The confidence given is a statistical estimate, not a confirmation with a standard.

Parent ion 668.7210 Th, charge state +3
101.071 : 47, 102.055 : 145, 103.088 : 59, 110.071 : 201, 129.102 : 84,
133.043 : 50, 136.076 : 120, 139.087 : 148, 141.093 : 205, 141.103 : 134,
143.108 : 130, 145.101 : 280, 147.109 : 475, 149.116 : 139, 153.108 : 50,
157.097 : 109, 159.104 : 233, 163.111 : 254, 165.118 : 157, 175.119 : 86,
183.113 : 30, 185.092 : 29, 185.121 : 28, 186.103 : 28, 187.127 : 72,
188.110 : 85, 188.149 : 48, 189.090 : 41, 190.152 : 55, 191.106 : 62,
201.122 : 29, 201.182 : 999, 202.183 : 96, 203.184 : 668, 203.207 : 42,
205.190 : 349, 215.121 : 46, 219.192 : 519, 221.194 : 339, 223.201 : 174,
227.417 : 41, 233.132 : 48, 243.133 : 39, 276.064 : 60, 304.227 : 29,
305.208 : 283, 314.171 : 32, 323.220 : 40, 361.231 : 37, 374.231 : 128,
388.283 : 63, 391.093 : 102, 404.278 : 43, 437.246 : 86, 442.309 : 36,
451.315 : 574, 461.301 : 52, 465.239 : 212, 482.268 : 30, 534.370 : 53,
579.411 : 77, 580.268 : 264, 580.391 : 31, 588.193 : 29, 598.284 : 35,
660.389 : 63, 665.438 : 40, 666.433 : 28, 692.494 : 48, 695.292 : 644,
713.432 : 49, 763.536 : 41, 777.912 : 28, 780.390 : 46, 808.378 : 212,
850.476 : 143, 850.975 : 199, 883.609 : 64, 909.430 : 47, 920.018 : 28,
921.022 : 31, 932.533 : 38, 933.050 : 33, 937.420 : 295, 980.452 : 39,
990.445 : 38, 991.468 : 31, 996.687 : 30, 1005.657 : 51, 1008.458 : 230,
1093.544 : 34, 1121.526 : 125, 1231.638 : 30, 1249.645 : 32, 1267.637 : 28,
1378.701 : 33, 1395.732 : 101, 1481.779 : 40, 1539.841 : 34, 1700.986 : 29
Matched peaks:
mz,ion
451.315,y1
883.609,y2
442.309,y2(2+)
996.687,y3
534.370,y4(2+)
465.239,b1
580.268,b2
695.292,b3
808.378,b4
937.420,b5
1008.458,b6
1121.526,b7
990.445,b6-18
437.246,a1
1093.544,a7
314.171,int LEA
102.055,imm E
133.043,imm C(cam)
305.208,tag ion
Ranked matches:
#1 (+304.21)-C(+57.02)DDLEALK(+304.21)K(+304.21) - confident
Modified residues: an iTRAQ 8-plex tag on the N-terminus, carbamidomethylation on C1, an iTRAQ 8-plex tag on K8 and an iTRAQ 8-plex tag on K9; Chemical formula: C66[13C]21H150N21[15N]3O26S; Calculated monoisotopic mass: 2003.1489 Da; Error: -3.9 ppm; Share of listed intensity explained: 28%; Backbone bonds with an ion: 8 of 8; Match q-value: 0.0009; Precursor neutral mass: 2003.141 Da

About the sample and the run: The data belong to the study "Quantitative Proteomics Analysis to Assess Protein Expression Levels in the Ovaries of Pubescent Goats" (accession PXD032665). The sample analysed here came from Capra hircus. The study compares ovarian protein abundance between prepubertal and pubertal goats of an indigenous breed to find proteins linked to puberty onset. Left ovaries from three prepubertal and three pubertal goats were labelled with iTRAQ, pooled and analysed together by LC-MS/MS. Recorded for this sample: strain: Anhui white goat; material: ovary; itraq mix: prepubertal and pubertal ovaries. Proteolysis was carried out with trypsin. Which instrument? Q Exactive HF.